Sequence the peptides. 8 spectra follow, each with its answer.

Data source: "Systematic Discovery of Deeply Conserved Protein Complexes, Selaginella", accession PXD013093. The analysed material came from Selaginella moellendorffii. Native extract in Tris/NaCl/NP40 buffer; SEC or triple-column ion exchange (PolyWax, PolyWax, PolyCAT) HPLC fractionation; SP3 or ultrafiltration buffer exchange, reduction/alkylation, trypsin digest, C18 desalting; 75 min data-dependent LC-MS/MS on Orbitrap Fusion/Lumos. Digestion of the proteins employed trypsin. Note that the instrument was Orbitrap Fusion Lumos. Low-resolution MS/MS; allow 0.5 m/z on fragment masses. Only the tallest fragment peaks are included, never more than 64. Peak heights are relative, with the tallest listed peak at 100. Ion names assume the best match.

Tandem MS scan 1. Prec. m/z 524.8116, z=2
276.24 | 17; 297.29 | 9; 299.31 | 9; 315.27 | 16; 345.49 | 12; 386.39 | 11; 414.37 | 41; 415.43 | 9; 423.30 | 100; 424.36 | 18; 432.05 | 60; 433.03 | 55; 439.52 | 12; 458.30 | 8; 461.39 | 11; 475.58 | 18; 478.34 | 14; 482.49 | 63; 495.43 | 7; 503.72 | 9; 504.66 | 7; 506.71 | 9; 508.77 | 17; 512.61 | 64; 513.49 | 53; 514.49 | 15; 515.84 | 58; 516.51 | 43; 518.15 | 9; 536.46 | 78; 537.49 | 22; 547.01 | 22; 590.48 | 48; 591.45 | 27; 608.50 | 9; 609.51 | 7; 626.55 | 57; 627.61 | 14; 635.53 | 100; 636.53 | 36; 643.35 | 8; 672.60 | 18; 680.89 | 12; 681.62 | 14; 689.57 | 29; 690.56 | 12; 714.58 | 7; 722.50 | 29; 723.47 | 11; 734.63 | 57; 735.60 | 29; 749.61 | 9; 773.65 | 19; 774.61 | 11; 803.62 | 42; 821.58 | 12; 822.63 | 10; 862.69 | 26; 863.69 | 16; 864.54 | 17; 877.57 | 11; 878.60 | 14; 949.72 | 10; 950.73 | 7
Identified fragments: y2 +TR at 276.24, y3 +F at 423.30, y4 +L at 536.46, y5 +V at 635.53, y6 +V at 734.63, y7 +Q at 862.69, y7^2 at 432.05, y8 +S at 949.72, y8^2 at 475.58, b3 +VSQ at 315.27, b4 +V at 414.37, b6 +VL at 626.55, b7 +F at 773.65, b3-H2O at 297.29, b5-H2O at 495.43, b6-H2O at 608.50, parent-H2O^2 at 515.84, b4 iso1 at 415.43, y3 iso1 at 424.36, y4 iso1 at 537.49, b6 iso1 at 627.61, y5 iso1 at 636.53, y6 iso1 at 735.60, b7 iso1 at 774.61, y7 iso1 at 863.69, y8 iso1 at 950.73
Proposed peptide: VSQVVLFTR, 0.99
Residues whose order the peaks leave open: T8-R9

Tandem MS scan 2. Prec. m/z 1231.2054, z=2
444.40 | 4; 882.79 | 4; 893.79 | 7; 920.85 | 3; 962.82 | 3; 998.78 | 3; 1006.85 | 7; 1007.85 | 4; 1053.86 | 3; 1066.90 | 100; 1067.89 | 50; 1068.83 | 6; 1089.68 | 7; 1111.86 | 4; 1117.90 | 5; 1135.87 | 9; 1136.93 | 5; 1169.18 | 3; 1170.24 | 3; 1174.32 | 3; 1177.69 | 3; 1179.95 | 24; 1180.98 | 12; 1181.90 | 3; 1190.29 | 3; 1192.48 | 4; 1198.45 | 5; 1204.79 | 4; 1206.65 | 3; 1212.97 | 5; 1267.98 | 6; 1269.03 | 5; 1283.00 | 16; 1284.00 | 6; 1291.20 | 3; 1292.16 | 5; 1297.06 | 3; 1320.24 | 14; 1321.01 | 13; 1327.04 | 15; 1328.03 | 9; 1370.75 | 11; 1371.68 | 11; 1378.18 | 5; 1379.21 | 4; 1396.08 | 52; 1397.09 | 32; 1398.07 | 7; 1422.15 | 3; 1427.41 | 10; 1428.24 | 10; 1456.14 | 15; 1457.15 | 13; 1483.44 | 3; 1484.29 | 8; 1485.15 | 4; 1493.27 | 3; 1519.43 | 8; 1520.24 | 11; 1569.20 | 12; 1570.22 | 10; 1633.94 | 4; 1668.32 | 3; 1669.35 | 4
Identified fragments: y4 at 444.40, y8 at 882.79, y10 +PS at 1066.90, y11 +L at 1179.95, y12 +F at 1327.04, y13 +E at 1456.14, y14 +I at 1569.20, y15 +V at 1668.32, b9 at 893.79, b10 +I at 1006.85, b11 +E at 1135.87, b12 +F at 1283.00, b13 +L at 1396.08, b11-H2O at 1117.90, b13-H2O at 1378.18, b10 iso1 at 1007.85, y10 iso1 at 1067.89, b11 iso1 at 1136.93, y11 iso1 at 1180.98, b12 iso1 at 1284.00, y12 iso1 at 1328.03, b13-H2O iso1 at 1379.21, b13 iso1 at 1397.09, y13 iso1 at 1457.15, y14 iso1 at 1570.22, y15 iso1 at 1669.35
Proposed peptide: GVQPLLDAVIEFLPSPVELPSIK, 0.90
Residues whose order the peaks leave open: G1-A8, P14-S15, P16-L19, P20-K23

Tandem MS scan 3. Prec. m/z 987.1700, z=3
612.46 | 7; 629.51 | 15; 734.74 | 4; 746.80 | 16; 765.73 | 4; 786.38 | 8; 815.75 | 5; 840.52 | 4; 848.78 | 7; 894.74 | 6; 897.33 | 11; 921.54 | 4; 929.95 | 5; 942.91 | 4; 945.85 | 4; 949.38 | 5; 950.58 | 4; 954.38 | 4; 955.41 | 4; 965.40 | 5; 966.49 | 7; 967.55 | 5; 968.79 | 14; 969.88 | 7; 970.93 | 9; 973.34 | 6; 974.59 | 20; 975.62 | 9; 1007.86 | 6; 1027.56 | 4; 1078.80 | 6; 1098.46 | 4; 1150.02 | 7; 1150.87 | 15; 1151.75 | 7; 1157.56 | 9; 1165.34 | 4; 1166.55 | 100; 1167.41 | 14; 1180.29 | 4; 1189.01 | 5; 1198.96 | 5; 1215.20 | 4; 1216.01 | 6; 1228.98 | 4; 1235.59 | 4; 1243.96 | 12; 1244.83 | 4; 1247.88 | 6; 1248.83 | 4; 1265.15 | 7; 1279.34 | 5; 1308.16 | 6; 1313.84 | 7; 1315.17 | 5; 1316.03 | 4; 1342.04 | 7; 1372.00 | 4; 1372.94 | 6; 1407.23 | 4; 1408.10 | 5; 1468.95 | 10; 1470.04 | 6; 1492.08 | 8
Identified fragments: y7 at 765.73, y8 +E at 894.74, y9 +L at 1007.86, y10 +A at 1078.80, y15 at 1492.08, y15^2 at 746.80, y23^2 at 1166.55, b6 at 629.51, b14 at 1468.95, y23-H2O^2 at 1157.56, b6-NH3 at 612.46, b18-H2O^2 at 897.33, b14 iso1 at 1470.04
Proposed peptide: NVANMVPPPEQAGYPGTSAALEYAVTALK, 0.90
Protein's organism: Selaginella moellendorffii
Residues whose order the peaks leave open: N1-V6, P7-Y14, P15-A19, Y23-K29

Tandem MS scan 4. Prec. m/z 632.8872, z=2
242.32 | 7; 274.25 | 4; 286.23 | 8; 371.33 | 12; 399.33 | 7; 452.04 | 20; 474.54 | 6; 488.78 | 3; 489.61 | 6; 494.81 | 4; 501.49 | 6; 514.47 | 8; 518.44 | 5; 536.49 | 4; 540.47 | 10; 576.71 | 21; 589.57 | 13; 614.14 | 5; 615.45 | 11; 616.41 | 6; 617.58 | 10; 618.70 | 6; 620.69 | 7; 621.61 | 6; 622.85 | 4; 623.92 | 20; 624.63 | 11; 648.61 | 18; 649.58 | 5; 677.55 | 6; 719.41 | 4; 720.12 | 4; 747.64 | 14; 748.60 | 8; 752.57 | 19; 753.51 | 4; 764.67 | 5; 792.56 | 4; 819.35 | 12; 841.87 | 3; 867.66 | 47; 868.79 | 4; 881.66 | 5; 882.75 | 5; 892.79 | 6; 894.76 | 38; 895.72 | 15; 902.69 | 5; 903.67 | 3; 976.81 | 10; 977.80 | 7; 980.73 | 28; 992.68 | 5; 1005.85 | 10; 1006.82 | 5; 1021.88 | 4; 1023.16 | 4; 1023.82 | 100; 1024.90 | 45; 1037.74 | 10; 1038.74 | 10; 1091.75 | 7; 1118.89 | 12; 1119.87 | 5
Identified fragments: y5 at 648.61, y6 +V at 747.64, y7 +F at 894.76, y8 +E at 1023.82, y9^2 +K at 576.71, b3 +LKE at 371.33, b4 +F at 518.44, b5 +V at 617.58, b6 +F at 764.67, b7 +Q at 892.79, b8 +I at 1005.85, b9 +L at 1118.89, a5 at 589.57, parent-H2O^2 at 623.92, y5 iso1 at 649.58, y6 iso1 at 748.60, y7 iso1 at 895.72, y8 iso1 at 1024.90, b9 iso1 at 1119.87
Proposed peptide: LKEFVFQILK, 0.99
Residues whose order the peaks leave open: none

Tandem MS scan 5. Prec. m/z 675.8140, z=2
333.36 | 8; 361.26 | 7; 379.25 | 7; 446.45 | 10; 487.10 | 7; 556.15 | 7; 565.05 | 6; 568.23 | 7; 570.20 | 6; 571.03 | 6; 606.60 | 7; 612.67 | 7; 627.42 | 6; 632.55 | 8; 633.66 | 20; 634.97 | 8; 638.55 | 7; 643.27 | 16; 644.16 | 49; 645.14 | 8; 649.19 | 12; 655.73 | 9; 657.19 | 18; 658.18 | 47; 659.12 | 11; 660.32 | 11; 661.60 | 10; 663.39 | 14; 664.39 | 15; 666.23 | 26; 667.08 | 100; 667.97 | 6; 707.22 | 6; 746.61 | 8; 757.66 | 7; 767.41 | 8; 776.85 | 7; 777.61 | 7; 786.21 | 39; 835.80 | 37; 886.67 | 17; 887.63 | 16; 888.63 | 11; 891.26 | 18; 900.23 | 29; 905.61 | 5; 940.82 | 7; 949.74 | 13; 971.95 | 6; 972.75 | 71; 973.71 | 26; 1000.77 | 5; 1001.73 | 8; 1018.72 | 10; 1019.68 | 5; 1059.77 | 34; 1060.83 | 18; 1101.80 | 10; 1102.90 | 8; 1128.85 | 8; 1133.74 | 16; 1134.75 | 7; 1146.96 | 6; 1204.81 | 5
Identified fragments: y3 +DAK at 333.36, y4 +I at 446.45, y6 +SV at 632.55, y7 +N at 746.61, y9 +PE at 972.75, y9^2 at 487.10, y10 +S at 1059.77, b4 at 379.25, b9 at 905.61, b10 +I at 1018.72, b11 +D at 1133.74, b12 +A at 1204.81, y11-H2O at 1128.85, b4-H2O at 361.26, b10-H2O at 1000.77, b10-NH3 at 1001.73, parent-H2O^2 at 667.08, y9 iso1 at 973.71, b10 iso1 at 1019.68, y10 iso1 at 1060.83, b11 iso1 at 1134.75
Proposed peptide: M[Oxidation]GSSPENSVIDAK, 0.99
Residues whose order the peaks leave open: M1-S3, P5-E6, S8-V9

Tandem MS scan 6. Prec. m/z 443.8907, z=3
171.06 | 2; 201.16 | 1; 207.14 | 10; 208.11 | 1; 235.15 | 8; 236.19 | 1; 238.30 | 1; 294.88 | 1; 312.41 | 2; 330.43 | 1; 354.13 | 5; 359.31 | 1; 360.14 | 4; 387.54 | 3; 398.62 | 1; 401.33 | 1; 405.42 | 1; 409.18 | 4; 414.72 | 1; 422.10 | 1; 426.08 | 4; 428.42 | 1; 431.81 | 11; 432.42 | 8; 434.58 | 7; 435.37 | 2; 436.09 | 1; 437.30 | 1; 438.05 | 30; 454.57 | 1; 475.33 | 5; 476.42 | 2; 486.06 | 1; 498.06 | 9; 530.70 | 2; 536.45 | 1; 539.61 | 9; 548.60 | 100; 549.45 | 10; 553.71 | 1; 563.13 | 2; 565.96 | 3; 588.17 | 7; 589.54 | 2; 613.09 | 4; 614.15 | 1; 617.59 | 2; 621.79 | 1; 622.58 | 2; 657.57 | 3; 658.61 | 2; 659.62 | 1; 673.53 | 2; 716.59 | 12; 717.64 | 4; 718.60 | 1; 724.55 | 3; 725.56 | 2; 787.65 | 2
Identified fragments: y3 +YHR at 475.33, y4 +I at 588.17, y8^2 at 498.06, y9^2 +T at 548.60, b2 +SF at 235.15, a2 at 207.14, y9-H2O^2 or y9-NH3^2 at 539.61, parent-H2O^3 at 438.05
Proposed peptide: SFTSTFAIYHR, 0.99
Residues whose order the peaks leave open: S1-F2, S4-A7, Y9-R11

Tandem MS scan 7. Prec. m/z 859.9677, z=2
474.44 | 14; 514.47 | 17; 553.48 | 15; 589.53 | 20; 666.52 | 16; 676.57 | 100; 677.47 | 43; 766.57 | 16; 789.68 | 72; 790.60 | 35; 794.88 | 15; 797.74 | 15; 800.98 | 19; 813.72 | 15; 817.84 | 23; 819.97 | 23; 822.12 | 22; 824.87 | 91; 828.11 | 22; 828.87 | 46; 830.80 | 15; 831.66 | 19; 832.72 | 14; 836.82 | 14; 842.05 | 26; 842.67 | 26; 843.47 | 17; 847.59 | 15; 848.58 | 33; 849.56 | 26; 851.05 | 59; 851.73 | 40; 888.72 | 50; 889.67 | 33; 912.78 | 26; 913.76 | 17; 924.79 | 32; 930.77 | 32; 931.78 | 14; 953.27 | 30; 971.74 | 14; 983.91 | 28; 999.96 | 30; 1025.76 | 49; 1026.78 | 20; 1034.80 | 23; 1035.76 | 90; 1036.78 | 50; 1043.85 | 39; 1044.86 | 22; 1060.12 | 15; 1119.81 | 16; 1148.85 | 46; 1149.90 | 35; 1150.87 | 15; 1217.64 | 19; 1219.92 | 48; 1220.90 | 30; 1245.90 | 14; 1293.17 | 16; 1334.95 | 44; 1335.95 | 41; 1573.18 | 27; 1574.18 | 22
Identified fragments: y4 at 474.44, y5 +D at 589.53, y6 +S at 676.57, y7 +L at 789.68, y8 +V at 888.72, y9 +M[Oxidation] at 1035.76, y10 +L at 1148.85, y11 +A at 1219.92, y12 +D at 1334.95, b8 at 831.66, b9 +V at 930.77, b10 +L at 1043.85, b12 +SD at 1245.90, b15 +DLV at 1573.18, b6-H2O at 553.48, b7-H2O at 666.52, b8-H2O at 813.72, b9-H2O at 912.78, b10-H2O at 1025.76, parent-H2O^2 at 851.05, y6 iso1 at 677.47, y7 iso1 at 790.60, y8 iso1 at 889.67, b9-H2O iso1 at 913.76, b9 iso1 at 931.78, b10-H2O iso1 at 1026.78, y9 iso1 at 1036.78, b10 iso1 at 1044.86, y10 iso1 at 1149.90, y11 iso1 at 1220.90, y12 iso1 at 1335.95, b15 iso1 at 1574.18
Proposed peptide: IGTLDALM[Oxidation]VLSDDLVK, 0.99
Protein's organism: Selaginella moellendorffii
Residues whose order the peaks leave open: I1-L4, D13-V15

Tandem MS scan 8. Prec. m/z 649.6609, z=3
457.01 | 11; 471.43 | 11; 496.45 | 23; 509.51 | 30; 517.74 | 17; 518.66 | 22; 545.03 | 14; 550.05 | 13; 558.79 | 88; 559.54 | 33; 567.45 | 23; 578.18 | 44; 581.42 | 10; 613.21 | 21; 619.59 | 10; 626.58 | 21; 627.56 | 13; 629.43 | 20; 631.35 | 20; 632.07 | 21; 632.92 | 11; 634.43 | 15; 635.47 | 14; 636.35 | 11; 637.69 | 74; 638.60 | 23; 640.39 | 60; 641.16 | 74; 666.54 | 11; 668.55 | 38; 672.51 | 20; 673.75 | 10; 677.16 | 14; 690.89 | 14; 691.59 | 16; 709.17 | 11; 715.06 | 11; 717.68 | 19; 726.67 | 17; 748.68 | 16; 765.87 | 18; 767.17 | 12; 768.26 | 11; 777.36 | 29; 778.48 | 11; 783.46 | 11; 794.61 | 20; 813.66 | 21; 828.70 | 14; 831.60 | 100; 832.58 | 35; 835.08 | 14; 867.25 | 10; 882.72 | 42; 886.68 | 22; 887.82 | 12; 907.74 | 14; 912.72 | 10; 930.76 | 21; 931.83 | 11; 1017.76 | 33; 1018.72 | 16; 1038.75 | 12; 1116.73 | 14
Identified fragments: y4 at 496.45, y5 +A at 567.45, y6 +T at 668.55, y7 +Y at 831.60, y8 +V at 930.76, y10^2 +YM at 613.21, b7 at 666.54, b9 +GY at 886.68, b10 +M at 1017.76, b10^2 at 509.51, b11 +V at 1116.73, b11^2 at 558.79, b12^2 +Y at 640.39, b14^2 +TA at 726.67, y7 iso1 at 832.58, b9 iso1 at 887.82, y8 iso1 at 931.83, b10 iso1 at 1018.72
Proposed peptide: GVLHTTGGYMVYTATTFK, 0.99
Residues whose order the peaks leave open: G1-G7, T15-K18